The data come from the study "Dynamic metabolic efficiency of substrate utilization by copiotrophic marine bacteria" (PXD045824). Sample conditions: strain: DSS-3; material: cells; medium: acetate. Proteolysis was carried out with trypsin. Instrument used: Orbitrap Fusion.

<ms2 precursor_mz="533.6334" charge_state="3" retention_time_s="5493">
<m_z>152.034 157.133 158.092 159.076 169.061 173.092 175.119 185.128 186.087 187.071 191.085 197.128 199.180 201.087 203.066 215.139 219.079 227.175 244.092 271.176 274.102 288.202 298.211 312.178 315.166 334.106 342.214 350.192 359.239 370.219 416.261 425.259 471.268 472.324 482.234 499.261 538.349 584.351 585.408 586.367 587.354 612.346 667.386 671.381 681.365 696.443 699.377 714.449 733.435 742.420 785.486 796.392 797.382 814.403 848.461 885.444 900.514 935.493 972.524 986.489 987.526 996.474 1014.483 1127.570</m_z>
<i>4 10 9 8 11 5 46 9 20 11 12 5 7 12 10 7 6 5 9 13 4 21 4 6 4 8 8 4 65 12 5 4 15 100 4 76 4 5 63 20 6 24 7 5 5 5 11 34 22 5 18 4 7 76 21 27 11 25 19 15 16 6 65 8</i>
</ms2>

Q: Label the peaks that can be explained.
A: 157.133 = internal-LA-CO | 158.092 = y1-NH3 | 159.076 = internal-DA-CO | 173.092 = internal-AE-CO | 175.119 = y1 | 185.128 = internal-LA | 187.071 = internal-DA | 199.180 = internal-IL-CO | 201.087 = internal-AE | 203.066 = internal-SD | 227.175 = internal-IL | 244.092 = internal-NE | 271.176 = y2-NH3 | 274.102 = internal-SDA | 288.202 = y2 | 298.211 = internal-ILA | 342.214 = y3-NH3 | 350.192 = b6++ | 359.239 = y3 | 370.219 = b3 | 471.268 = a4 | 472.324 = y4 | 482.234 = b4-NH3 | 499.261 = b4 | 584.351 = a5 | 585.408 = y5 | 612.346 = b5 | 671.381 = a6 | 681.365 = b6-H2O | 696.443 = y6-H2O | 699.377 = b6 | 714.449 = y6 | 785.486 = y7 | 796.392 = b7-H2O | 797.382 = b7-NH3 | 814.403 = b7 | 885.444 = b8 | 900.514 = y8 | 986.489 = a9 | 996.474 = b9-H2O | 1014.483 = b9 | 1127.570 = b10

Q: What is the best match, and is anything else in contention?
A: RVNELSDAEILAIR
Match probability: 99%
Further peaks fit a co-eluting peptide: MSDFGLQLR, 2+, precursor 533.77. Ions: 219.079 = b2 | 334.106 = b3 | 416.261 = y3 | 586.367 = y5 | 733.435 = y6 | 848.461 = y7 | 935.493 = y8